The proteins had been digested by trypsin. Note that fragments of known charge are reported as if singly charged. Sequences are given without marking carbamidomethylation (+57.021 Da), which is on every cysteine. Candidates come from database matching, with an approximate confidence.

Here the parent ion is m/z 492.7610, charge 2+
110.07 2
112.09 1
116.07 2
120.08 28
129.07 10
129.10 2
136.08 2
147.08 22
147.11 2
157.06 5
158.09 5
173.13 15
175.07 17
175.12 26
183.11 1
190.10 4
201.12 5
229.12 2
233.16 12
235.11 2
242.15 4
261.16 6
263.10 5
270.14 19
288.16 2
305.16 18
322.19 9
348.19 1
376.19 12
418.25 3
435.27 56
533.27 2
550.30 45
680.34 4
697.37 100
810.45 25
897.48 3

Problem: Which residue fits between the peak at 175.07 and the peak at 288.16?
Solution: It works out to 113.09, which fits leucine or isoleucine (L/I) (residue mass 113.08).

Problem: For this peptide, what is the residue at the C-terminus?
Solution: The residue is arginine (R).

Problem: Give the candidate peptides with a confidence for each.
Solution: SSIFDIFR [very strong]

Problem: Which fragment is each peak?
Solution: immonium R-NH3 112.09, immonium F 120.08, a2 147.08, b2-H2O 157.06, y1-NH3 158.09, int SI-CO 173.13, b2 175.07, y1 175.12, int SI-H2O 183.11, int SI 201.12, int DI 229.12, int IF-CO 233.16, int FD-CO 235.11, int IF 261.16, int FD 263.10, b3-H2O 270.14, b3 288.16, y2-NH3 305.16, y2 322.19, int SIF 348.19, int IFD 376.19, y3-NH3 418.25, y3 435.27, y4-NH3 533.27, y4 550.30, y5-NH3 680.34, y5 697.37, y6 810.45, y7 897.48

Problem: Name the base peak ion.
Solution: That peak, m/z 697.37, is y5: the last 5 residues (FDIFR), charge 1+.

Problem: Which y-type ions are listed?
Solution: y1, y2, y3, y4, y5, y6 and y7.

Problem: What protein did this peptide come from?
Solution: 5'-AMP-activated protein kinase subunit gamma-2 (LOC118273256, A0A9R0DSN4, Spodoptera frugiperda), residues 122 to 129 (other genes whose proteins hold it: 2).

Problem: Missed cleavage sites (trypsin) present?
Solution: There are none.